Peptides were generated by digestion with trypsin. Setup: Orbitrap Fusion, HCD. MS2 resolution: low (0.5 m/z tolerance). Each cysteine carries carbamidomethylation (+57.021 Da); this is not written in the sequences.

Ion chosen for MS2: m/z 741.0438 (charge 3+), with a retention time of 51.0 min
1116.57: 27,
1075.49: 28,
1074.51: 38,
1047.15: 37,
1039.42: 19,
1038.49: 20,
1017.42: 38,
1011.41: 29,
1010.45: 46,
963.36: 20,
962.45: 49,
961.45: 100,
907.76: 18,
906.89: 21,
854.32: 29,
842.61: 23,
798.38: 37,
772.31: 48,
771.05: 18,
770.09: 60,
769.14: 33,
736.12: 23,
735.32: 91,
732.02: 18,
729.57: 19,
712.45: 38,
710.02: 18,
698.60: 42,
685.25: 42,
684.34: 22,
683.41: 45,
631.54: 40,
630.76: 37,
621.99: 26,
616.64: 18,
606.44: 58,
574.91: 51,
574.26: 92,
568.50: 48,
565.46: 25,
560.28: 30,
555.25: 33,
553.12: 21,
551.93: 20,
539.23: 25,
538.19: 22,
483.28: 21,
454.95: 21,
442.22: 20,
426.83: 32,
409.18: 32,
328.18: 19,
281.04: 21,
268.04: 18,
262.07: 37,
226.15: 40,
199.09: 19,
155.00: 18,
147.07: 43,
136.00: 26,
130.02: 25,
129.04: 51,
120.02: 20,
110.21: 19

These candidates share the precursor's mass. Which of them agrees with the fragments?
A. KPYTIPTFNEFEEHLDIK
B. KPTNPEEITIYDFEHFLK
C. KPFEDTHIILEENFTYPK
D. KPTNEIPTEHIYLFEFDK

D fits best. Matched b and y ions: 5 for A, 10 for B, 8 for C and 21 for D.

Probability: 99%
Assignments: y1 = 147.07, y2 = 262.07, y3 = 409.18, y4 = 538.19, y5 = 685.25, y6 = 798.38, y7 = 961.45, y8 = 1074.51, y9^2 = 606.44, y12^2 = 770.09, y17^2 = 1047.15, y17^3 = 698.60, b2 = 226.15, b6 = 683.41, b9 = 1010.45, b10^2 = 574.26, b11^2 = 630.76, b12^2 = 712.45, b13^2 = 769.14, b14^2 = 842.61, b15^2 = 906.89, y1-H2O = 129.04, b10-H2O^2 = 565.46, b11-H2O^2 = 621.99, parent-H2O^3 = 735.32, imm. F = 120.02, imm. Y = 136.00, b6+i = 684.34, y7+i = 962.45, b9+i = 1011.41, y8+i = 1075.49